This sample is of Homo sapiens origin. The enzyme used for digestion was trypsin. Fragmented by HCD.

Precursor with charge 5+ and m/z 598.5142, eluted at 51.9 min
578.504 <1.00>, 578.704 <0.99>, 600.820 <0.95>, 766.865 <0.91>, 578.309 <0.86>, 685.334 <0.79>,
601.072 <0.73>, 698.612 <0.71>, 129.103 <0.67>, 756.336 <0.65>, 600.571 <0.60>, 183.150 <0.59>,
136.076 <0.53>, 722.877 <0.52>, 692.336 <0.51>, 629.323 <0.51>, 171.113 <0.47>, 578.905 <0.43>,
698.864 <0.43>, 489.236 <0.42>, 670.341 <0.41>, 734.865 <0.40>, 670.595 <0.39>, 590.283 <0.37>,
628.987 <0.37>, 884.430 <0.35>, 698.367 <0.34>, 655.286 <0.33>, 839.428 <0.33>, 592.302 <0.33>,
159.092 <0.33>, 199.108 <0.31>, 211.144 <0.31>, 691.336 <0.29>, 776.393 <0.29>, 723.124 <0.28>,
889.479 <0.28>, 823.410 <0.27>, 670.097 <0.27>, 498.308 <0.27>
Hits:
  TPLYDLRIDQKIYGELWKTGM[Oxidation]FER: high, 90%
Molecular formula: C137H210N34O39S; Precursor mass error: +4.4 ppm; Bond coverage: 9 of 23; Source protein: Protein MEMO1 (MEMO1, Q9Y316); Protein positions: 98-121; Species: Homo sapiens
Identified fragments:
578.504 <1.00> (?), 578.704 <0.99> (?), 600.820 <0.95> (?), 766.865 <0.91> (y12++), 578.309 <0.86> (?), 685.334 <0.79> (y11++),
601.072 <0.73> (?), 698.612 <0.71> (?), 129.103 <0.67> (?), 756.336 <0.65> (y6), 600.571 <0.60> (?), 183.150 <0.59> (?),
136.076 <0.53> (Y immonium), 722.877 <0.52> (?), 692.336 <0.51> (y6-CH4SO), 629.323 <0.51> (?), 171.113 <0.47> (a2), 578.905 <0.43> (?),
698.864 <0.43> (?), 489.236 <0.42> (int(PLYD)), 670.341 <0.41> (?), 734.865 <0.40> (y12-CH4SO++), 670.595 <0.39> (?), 590.283 <0.37> (b5),
628.987 <0.37> (?), 884.430 <0.35> (y7), 698.367 <0.34> (?), 655.286 <0.33> (y5), 839.428 <0.33> (?), 592.302 <0.33> (y9++),
159.092 <0.33> (W immonium), 199.108 <0.31> (b2), 211.144 <0.31> (?), 691.336 <0.29> (?), 776.393 <0.29> (?), 723.124 <0.28> (?),
889.479 <0.28> (?), 823.410 <0.27> (y13++), 670.097 <0.27> (?), 498.308 <0.27> (int(DLRI))